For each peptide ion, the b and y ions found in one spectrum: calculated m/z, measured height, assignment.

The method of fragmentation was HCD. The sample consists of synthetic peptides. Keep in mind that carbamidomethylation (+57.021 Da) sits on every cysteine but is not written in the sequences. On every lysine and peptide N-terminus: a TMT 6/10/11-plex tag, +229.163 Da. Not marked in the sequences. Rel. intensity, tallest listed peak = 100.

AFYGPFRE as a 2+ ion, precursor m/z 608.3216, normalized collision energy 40
148.060	4 y1
301.207	47 b1
304.162	3 y2
448.276	48 b2
534.795	8 b7^2
548.283	6 y4
605.304	15 y5
611.339	26 b3
668.361	100 b4
768.367	13 y6
912.482	8 b6
915.436	15 y7

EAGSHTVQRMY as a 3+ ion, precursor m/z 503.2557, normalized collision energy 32
182.081	5 y1
313.122	2 y2
356.185	31 b5^2
359.213	7 b1
406.709	27 b6^2
430.250	6 b2
456.243	3 b7^2
467.732	7 y7^2
469.223	7 y3
487.271	28 b3
520.272	4 b8^2
574.303	100 b4
597.281	44 y4
663.843	2 b10^2
696.350	62 y5
711.362	7 b5
797.397	85 y6
934.456	2 y7

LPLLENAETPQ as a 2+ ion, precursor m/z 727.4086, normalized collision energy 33
147.076	15 y1
244.129	100 y2
343.254	12 b1
345.177	9 y3
553.391	9 b3
666.475	15 b4
795.518	13 b5
909.561	8 b6
980.598	9 b7
1109.640	19 b8
1210.688	21 b9

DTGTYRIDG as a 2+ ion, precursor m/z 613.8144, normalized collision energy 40
191.066	17 y2
304.150	14 y3
345.197	59 b1
446.245	14 b2
460.251	12 y4
462.243	47 b6^2
503.266	35 b3
518.785	6 b7^2
576.298	72 b8^2
604.314	100 b4
623.315	8 y5
724.362	5 y6
767.377	27 b5
781.384	13 y7
882.432	78 y8
923.478	3 b6

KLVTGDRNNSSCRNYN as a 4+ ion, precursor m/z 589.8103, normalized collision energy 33
133.061	38 y1
294.218	56 b1^2
296.124	12 y2
350.760	56 b2^2
400.294	81 b3^2
410.264	38 b7^3
448.278	19 b8^3
450.818	19 b4^2
479.328	12 b5^2
486.293	25 b9^3
515.303	12 b10^3
536.842	100 b6^2
544.314	31 b11^3
597.658	31 b12^3
642.779	56 y10^2
726.299	12 y5
779.327	44 y13^2
813.331	19 y6
828.861	25 y14^2
885.403	19 y15^2
900.363	6 y7

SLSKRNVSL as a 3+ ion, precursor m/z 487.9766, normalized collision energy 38
132.102	48 y1
219.134	69 y2
317.202	38 b1
318.202	7 y3
430.286	52 b2
437.792	100 b4^2
473.306	14 y6^2
515.842	21 b5^2
516.822	31 y7^2
517.318	24 b3
573.364	34 y8^2
588.346	24 y5
622.398	3 b7^2

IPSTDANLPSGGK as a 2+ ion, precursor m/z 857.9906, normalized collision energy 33
343.254	100 b1
376.276	6 y1
433.297	5 y2
440.307	1 b2
490.319	8 y3
527.339	2 b3
577.351	3 y4
628.387	2 b4
674.403	69 y5
686.867	7 y12^2
743.414	11 b5
787.488	8 y6
814.451	2 b6
901.530	5 y7
928.494	7 b7
972.568	11 y8
1041.578	7 b8
1087.594	2 y9
1188.642	2 y10
1275.674	2 y11
1372.727	25 y12